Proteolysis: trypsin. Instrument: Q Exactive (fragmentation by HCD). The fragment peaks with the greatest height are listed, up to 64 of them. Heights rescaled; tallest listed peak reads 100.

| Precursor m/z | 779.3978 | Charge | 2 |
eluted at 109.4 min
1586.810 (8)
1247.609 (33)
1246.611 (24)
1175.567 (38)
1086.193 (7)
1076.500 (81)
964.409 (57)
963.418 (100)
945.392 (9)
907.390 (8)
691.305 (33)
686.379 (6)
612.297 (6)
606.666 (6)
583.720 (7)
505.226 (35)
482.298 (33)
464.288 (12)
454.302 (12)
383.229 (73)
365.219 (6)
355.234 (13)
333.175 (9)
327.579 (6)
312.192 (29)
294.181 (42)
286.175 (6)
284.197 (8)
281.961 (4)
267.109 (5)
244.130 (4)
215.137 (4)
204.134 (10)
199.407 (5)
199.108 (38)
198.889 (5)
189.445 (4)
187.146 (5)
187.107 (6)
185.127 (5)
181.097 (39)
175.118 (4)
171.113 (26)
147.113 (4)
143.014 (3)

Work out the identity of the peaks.
147.113 y1, 204.134 y2, 333.175 y3, 505.226 y5, 691.305 y6, 963.418 y9, 1076.500 y10, 1175.567 y11, 1246.611 y12, 199.108 b2, 312.192 b3, 383.229 b4, 482.298 b5, 187.107 y2-NH3, 181.097 b2-H2O, 294.181 b3-H2O, 365.219 b4-H2O, 464.288 b5-H2O, 171.113 a2, 284.197 a3, 355.234 a4, 454.302 a5, 185.127 internal LA, 187.146 internal TL-CO, 215.137 internal TL, 286.175 internal TLA, 1247.609 y12 iso1

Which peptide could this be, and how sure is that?
1) PTLAVIGSQWGDEGK - 0.99

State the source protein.
Adenylosuccinate synthetase (purA, R9T7D2, Methanomassiliicoccus intestinalis), residues 2 to 16.

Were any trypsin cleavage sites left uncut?
Missed sites: 0.